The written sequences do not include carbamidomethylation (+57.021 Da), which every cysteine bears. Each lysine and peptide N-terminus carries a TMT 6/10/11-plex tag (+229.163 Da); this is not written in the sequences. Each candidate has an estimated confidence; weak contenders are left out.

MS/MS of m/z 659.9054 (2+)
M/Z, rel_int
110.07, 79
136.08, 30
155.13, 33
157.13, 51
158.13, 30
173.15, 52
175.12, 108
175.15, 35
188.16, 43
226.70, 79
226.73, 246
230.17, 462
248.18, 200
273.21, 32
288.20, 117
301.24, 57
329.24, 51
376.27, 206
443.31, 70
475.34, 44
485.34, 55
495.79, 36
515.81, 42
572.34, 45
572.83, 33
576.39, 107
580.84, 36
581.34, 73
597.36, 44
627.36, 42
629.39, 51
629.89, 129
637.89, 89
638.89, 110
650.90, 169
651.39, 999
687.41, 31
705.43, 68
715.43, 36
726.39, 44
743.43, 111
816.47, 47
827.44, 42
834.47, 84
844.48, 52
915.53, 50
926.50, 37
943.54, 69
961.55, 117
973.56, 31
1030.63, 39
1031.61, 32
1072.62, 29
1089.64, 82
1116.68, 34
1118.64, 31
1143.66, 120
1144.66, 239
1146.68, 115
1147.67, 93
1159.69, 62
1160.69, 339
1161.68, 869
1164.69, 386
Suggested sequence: VREETVK
Probability: 99%
Chemical formula: C52[13C]8H105N13[15N]2O17
Error: -4.5 ppm
Intensity explained: 40%
Bond coverage: 6 of 6
Neutral mass: 1317.796 Da
Order taken from the database: none
Peak labels: intact tag (230.17), a(1) (301.24), b(1) (329.24), y(1) (376.27), y(2) (475.34), b(2) (485.34), y(6)++ (495.79), y(3) (576.39), b(3)-NH3 (597.36), prec-H2O++ (650.90), prec-NH3++ (651.39), y(4)-H2O (687.41), y(4) (705.43), a(4) (715.43), b(4)-NH3 (726.39), b(4) (743.43), y(5)-H2O (816.47), b(5)-NH3 (827.44), y(5) (834.47), b(5) (844.48), a(6) (915.53), b(6)-NH3 (926.50), b(6) (943.54), y(6)-NH3 (973.56)

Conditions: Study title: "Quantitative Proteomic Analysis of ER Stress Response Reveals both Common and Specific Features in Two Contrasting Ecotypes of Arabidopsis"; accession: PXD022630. Sample: Arabidopsis thaliana. The sample: material: whole seedlings. Enzymatic digestion was performed using trypsin. Acquisition: HCD on Q Exactive.